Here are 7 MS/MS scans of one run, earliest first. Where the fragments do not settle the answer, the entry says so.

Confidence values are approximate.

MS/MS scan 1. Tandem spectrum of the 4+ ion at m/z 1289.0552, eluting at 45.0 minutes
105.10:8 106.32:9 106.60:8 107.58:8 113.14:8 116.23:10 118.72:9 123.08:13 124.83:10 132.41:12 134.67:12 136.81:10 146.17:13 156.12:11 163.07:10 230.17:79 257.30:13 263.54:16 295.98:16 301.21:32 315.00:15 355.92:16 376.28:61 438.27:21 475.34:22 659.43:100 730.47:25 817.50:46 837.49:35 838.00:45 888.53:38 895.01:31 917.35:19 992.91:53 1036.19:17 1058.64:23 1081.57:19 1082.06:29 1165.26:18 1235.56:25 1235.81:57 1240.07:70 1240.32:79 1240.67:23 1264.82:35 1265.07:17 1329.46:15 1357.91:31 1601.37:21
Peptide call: (tmt)-AHEEEEEEEEENRDEEEGEAT(ph)T(ph)EEDDK(tmt)EEAVASAPSVK(tmt) with an M+1 precursor (90%)
Chemical formula: C195[13C]12H324N49[15N]3O96P2
Calculated monoisotopic mass: 5151.1858 Da
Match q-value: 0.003
Protein match: Protein scribble homolog (Scrib, Q80U72)
Position in protein: 654-691
Residues whose order the peaks leave open: E3-D14, E15-T22, E23-D25, K27-E29, A30-V31, P35-S36
Matched peaks: 230.17 tag ion; 301.21 b(1); 376.28 y(1); 438.27 b(2); 475.34 y(2); 659.43 y(4); 730.47 y(5); 817.50 y(6); 837.49 y(12)++; 838.00 y(12)++ M+1; 888.53 y(7); 895.01 y(13)++; 992.91 b(14)++; 1058.64 y(9); 1081.57 y(16)++; 1082.06 y(16)++ M+1

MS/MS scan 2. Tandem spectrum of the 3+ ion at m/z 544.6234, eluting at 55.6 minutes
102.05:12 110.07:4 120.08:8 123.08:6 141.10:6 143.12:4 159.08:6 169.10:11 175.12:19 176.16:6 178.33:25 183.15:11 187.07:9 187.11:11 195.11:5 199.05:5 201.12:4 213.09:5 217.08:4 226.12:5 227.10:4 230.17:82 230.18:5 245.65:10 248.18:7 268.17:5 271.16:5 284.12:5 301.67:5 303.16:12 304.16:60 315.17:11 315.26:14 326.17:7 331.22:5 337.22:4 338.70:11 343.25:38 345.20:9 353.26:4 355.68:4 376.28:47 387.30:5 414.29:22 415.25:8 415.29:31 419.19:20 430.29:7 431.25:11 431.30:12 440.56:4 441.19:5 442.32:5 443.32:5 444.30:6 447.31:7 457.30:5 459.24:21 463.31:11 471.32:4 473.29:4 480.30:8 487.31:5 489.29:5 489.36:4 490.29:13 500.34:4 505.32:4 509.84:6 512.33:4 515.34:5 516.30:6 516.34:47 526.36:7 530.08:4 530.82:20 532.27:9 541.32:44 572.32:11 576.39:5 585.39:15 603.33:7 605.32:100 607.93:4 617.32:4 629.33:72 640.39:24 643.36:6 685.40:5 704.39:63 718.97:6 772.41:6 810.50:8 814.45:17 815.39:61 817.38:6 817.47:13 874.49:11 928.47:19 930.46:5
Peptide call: (tmt)-IM(ox)N(deam)VIGEPIDER (99%)
Chemical formula: C67[13C]4H119N16[15N]O24S
Calculated monoisotopic mass: 1630.8439 Da
Mass error: +2.7 ppm
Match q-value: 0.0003
Protein match: ATP synthase F(1) complex catalytic subunit beta, mitochondrial (Atp5f1b, P56480)
Position in protein: 144-155
Residues whose order the peaks leave open: none
Matched peaks: 102.05 immonium E; 175.12 y(1); 230.17 tag ion; 284.12 internal-GEP; 304.16 y(2); 315.17 y(5)++; 315.26 a(1); 326.17 internal-PID; 343.25 b(1); 419.19 y(3); 490.29 b(2); 532.27 y(4); 541.32 b(3)-CH4SO; 605.32 b(3); 629.33 y(5); 640.39 b(4)-CH4SO; 704.39 b(4); 810.50 b(6)-CH4SO; 815.39 y(7); 817.47 b(5); 874.49 b(6); 928.47 y(8)

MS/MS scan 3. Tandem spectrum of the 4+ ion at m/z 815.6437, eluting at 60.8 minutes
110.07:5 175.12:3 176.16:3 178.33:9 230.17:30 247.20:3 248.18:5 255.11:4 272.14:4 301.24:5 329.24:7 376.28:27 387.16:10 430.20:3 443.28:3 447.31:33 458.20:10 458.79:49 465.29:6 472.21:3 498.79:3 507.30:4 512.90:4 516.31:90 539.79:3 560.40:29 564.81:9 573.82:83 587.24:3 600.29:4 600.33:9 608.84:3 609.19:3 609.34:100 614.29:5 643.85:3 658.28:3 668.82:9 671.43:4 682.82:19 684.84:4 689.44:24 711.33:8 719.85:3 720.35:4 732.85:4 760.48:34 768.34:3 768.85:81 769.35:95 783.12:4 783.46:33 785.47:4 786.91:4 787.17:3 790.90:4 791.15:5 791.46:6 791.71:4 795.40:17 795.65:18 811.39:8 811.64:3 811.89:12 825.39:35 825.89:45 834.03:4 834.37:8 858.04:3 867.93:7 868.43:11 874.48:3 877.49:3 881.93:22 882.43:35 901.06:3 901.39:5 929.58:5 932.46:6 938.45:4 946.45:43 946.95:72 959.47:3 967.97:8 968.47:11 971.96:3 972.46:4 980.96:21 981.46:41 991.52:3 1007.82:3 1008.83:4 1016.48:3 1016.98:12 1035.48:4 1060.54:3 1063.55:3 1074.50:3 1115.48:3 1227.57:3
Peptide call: (tmt)-VNK(tmt)EC(mmts)C(mmts)HGDLLEC(mmts)ADDRAELAK(tmt) with an M+2 precursor (99%)
Chemical formula: C125[13C]12H228N33[15N]3O42S6
Calculated monoisotopic mass: 3256.5450 Da
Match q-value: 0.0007
Protein match: Albumin (Alb, P07724)
Position in protein: 265-286
Residues whose order the peaks leave open: K3-E4
Matched peaks: 110.07 immonium H; 230.17 tag ion; 272.14 internal-DR; 301.24 a(1); 329.24 b(1); 376.28 y(1); 387.16 internal-DDR; 443.28 b(2); 447.31 y(2); 458.20 internal-ADDR; 458.79 y(6)++; 465.29 b(4)++; 472.21 internal-DRAE; 507.30 y(7)-H2O++; 512.90 b(9)+++; 516.31 y(7)++; 539.79 b(5)++; 560.40 y(3); 564.81 y(8)-H2O++; 573.82 y(8)++; 600.33 y(9)-H2O++; 609.34 y(9)++; 614.29 b(6)++; 671.43 y(4)-H2O; 682.82 b(7)++; 689.44 y(4); 711.33 b(8)++; 760.48 y(5); 768.85 b(9)++; 769.35 b(9)++ M+1; 825.39 b(10)++; 825.89 b(10)++ M+1; 881.93 b(11)++; 882.43 b(11)++ M+1; 929.58 b(4); 946.45 b(12)++; 946.95 b(12)++ M+1; 1227.57 b(6)

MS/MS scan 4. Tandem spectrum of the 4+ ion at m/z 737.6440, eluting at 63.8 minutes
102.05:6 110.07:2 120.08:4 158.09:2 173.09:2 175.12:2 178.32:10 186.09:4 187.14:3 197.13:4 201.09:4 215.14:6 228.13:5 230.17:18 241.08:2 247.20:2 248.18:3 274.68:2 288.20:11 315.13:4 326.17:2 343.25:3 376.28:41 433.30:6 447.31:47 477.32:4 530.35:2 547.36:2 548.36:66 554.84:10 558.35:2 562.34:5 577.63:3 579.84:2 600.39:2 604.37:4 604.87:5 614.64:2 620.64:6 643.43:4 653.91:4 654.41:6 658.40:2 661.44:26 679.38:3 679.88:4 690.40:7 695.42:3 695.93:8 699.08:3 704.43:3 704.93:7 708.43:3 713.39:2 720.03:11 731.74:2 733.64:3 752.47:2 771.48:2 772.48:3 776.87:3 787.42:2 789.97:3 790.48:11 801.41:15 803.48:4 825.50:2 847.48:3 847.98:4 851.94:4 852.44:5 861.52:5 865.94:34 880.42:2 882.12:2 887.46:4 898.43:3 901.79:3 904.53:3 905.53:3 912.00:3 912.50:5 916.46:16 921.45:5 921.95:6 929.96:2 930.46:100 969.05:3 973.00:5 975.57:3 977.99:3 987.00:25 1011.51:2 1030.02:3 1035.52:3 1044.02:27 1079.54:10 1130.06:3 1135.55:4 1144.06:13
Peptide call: (tmt)-IK(lac)EVTERAEDEEEINAELTAK(tmt) (50%)
Matched peaks: 102.05 immonium E; 158.09 internal-NA-CO; 173.09 internal-TA; 186.09 internal-NA; 187.14 internal-LT-CO; 197.13 internal-LT-H2O; 201.09 internal-AE; 215.14 internal-LT; 228.13 internal-IN; 230.17 tag ion; 274.68 y(3)++; 315.13 internal-NAE; 343.25 b(1); 376.28 y(1); 447.31 y(2); 530.35 y(3)-H2O; 548.36 y(3); 577.63 b(12)+++; 620.64 b(13)+++; 643.43 y(4)-H2O; 654.41 b(3)-H2O; 661.44 y(4); 679.38 b(9)++; 679.88 b(9)++ M+1; 720.03 b(16)+++; 771.48 b(4); 772.48 y(5)-H2O; 790.48 y(5); 801.41 b(11)++; 861.52 y(6); 865.94 b(12)++; 921.45 b(13)-H2O++; 921.95 b(13)-NH3++; 930.46 b(13)++; 975.57 y(7); 977.99 b(14)-H2O++; 987.00 b(14)++; 1035.52 b(15)-NH3++; 1044.02 b(15)++; 1079.54 b(16)++; 1130.06 y(18)-NH3++; 1135.55 b(17)-NH3++; 1144.06 b(17)++

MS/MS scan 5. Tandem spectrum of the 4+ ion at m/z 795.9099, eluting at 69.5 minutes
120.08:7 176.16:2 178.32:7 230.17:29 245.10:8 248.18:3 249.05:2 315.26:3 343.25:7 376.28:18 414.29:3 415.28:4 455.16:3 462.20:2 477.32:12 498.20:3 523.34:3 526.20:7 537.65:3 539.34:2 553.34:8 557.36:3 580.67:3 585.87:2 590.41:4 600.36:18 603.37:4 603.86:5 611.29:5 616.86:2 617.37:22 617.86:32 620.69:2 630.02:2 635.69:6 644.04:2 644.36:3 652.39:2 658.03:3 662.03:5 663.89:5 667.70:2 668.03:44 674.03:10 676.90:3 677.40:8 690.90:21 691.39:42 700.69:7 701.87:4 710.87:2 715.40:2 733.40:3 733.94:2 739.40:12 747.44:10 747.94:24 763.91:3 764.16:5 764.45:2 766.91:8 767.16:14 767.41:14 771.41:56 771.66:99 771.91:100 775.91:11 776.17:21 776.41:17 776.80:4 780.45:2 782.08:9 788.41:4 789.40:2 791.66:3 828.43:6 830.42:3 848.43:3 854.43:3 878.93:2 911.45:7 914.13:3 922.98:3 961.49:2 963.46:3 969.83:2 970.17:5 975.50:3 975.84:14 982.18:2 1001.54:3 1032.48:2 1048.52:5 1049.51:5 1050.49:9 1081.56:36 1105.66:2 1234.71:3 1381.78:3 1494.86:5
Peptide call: (tmt)-LAADVGK(tmt)GS(ph)SQREFN(deam)GLGDC(mmts)LTK(tmt) (85%)
Chemical formula: C124[13C]12H226N32[15N]3O45PS2
Calculated monoisotopic mass: 3179.5965 Da
Mass error: +4.4 ppm
Protein match: ADP/ATP translocase 1 (Slc25a4, P48962)
Position in protein: 141-163
Residues whose order the peaks leave open: A3-D4, V5-K7, S9-S10, Q11-N15, G16-L17
Matched peaks: 120.08 immonium F; 230.17 tag ion; 315.26 a(1); 343.25 b(1); 376.28 y(1); 414.29 b(2); 477.32 y(2); 557.36 b(7)++; 585.87 b(8)++; 590.41 y(3); 600.36 b(4); 663.89 b(10)-H3PO4++; 700.69 b(15)+++; 739.40 y(4); 771.41 precursor-H3PO4++++; 771.66 precursor-H3PO4++++ M+1; 771.91 precursor-H3PO4++++ M+2; 791.66 precursor-NH3++++; 854.43 y(5); 878.93 y(13)++; 911.45 y(6); 1001.54 b(15)-H3PO4++; 1081.56 y(8)

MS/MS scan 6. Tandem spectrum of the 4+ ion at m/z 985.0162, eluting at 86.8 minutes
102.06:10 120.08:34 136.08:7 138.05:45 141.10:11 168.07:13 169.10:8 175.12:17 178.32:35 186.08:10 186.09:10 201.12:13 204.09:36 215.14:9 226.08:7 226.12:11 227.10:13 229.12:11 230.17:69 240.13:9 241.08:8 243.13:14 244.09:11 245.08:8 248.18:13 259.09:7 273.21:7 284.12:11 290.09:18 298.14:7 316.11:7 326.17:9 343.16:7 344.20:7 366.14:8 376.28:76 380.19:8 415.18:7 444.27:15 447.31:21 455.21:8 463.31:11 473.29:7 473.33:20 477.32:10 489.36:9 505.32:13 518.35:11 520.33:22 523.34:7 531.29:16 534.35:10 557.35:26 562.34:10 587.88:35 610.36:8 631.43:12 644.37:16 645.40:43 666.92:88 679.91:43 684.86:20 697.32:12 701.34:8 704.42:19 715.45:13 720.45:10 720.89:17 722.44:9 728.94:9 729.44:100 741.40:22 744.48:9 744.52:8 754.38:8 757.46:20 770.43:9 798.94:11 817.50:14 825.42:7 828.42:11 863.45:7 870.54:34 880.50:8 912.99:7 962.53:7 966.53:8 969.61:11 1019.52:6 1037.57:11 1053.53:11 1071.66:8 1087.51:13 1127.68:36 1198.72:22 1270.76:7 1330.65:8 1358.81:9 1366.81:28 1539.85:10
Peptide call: (tmt)-DVLFLK(tmt)DC(mmts)VGPEVENAC(mmts)ANPAAGTVILLENLR with an M+3 precursor (60%) / (tmt)-DVLFLK(tmt)DC(mmts)VGPEVENAC(mmts)AN(deam)PAAGTVILLENLR with an M+2 precursor (15%) / (tmt)-DVLFLK(tmt)DC(mmts)VGPEVEN(deam)AC(mmts)ANPAAGTVILLENLR with an M+2 precursor (15%)
A deamidated peptide is hard to tell from a heavier isotope of the unmodified one.
Protein match: Phosphoglycerate kinase 1 (Pgk1, P09411)
Position in protein: 92-123
Matched peaks (best match): 102.06 immonium E; 120.08 immonium F; 175.12 y(1); 230.17 tag ion; 240.13 internal-PAA; 284.12 internal-GPE; 326.17 internal-PEV; 343.16 internal-VEN; 444.27 b(2); 455.21 internal-PEVE; 531.29 y(4); 557.35 b(3); 587.88 b(6)++; 644.37 y(5); 645.40 b(7)++; 704.42 b(4); 757.46 y(6); 817.50 b(5); 870.54 y(7); 969.61 y(8); 1127.68 y(10); 1198.72 y(11); 1366.81 y(13)

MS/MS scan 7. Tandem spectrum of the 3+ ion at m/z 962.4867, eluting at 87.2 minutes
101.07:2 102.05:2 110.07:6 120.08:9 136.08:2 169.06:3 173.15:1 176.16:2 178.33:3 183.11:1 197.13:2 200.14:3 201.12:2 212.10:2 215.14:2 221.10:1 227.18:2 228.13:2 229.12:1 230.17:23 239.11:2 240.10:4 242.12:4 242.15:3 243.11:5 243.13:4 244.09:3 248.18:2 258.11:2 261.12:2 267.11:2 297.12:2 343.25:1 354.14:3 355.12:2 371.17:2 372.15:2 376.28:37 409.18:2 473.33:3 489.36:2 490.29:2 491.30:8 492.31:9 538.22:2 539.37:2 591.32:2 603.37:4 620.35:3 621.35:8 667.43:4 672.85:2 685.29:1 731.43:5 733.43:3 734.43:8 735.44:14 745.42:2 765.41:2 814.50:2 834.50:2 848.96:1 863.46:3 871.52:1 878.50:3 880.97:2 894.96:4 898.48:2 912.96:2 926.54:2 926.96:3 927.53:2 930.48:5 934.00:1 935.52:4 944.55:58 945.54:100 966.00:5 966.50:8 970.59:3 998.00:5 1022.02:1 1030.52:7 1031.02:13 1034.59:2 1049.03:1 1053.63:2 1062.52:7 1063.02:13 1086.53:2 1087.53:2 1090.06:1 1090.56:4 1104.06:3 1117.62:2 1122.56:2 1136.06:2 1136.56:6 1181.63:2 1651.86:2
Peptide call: no peptide assigned

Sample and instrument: Species: Mus musculus. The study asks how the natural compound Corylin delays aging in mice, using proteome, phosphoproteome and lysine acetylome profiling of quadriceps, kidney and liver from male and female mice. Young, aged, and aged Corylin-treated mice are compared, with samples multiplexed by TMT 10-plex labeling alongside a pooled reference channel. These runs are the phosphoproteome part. Experimental condition: strain: C57BL/6J; material: quadriceps muscle; extract: TiO2 phosphopeptide enrichment (acetyl-lysine flow-through); sex: male; mixed groups: young, aged, aged + Corylin, pooled reference. The proteins had been digested by trypsin. Instrument | Orbitrap Fusion Lumos.